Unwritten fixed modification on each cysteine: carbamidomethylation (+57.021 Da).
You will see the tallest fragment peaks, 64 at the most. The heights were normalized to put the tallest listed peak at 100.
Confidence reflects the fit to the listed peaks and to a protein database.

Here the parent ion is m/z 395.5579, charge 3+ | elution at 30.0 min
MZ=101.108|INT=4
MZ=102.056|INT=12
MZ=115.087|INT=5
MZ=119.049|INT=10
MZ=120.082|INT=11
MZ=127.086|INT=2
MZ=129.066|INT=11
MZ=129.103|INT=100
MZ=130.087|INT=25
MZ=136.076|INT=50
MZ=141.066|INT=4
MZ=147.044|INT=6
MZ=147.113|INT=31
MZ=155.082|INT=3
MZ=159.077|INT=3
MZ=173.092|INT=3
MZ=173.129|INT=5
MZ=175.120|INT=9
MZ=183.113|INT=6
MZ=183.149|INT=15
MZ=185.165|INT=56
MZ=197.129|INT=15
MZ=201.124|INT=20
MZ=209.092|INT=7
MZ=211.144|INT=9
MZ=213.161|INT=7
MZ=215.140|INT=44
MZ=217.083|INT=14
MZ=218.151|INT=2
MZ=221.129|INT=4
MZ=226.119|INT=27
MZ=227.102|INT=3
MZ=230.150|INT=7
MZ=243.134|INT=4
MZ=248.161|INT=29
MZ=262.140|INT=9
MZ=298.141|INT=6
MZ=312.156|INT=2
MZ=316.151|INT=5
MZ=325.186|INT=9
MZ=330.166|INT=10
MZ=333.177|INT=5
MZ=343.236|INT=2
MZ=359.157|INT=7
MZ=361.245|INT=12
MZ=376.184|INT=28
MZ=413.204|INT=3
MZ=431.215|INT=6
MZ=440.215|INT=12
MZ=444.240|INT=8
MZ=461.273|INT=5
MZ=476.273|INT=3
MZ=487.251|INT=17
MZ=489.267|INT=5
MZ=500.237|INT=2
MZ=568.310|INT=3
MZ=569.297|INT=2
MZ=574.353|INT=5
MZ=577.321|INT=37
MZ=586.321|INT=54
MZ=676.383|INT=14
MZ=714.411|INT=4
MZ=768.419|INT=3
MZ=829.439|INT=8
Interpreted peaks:
m/z 101.108: Imm-K
m/z 102.056: Imm-E
m/z 129.103: y(1)-H2O
m/z 130.087: y(1)-NH3
m/z 147.113: y(1)
m/z 215.140: a(2)
m/z 243.134: b(2)
m/z 262.140: y(2)
m/z 325.186: int. PIN
m/z 359.157: y(3)-NH3
m/z 376.184: y(3)
m/z 440.215: int. PIND
m/z 489.267: y(4)
m/z 568.310: y(5)-H2O
m/z 569.297: y(5)-NH3
m/z 586.321: y(5)
m/z 714.411: y(6)
m/z 829.439: y(7)
Candidate: LELDKPINDK
Estimated confidence: firm
PTMs: none | Elemental formula: C52H89N13O18 | Monoisotopic mass: 1183.6449 Da | Error: +5.9 ppm | Explained intensity: 43% | Bond coverage: 8 of 9 | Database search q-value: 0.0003 | Precursor neutral mass: 1183.652 Da | Stretches of unproven order: L1-E2

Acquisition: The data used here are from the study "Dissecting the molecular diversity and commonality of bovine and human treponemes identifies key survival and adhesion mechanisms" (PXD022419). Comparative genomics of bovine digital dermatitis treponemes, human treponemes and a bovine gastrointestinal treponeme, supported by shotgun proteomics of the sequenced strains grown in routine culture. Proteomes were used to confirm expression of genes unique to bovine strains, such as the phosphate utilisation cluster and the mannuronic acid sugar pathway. Conditions of this sample: material: cell pellet. The peptides come from proteins digested with trypsin. Spectra from Q Exactive.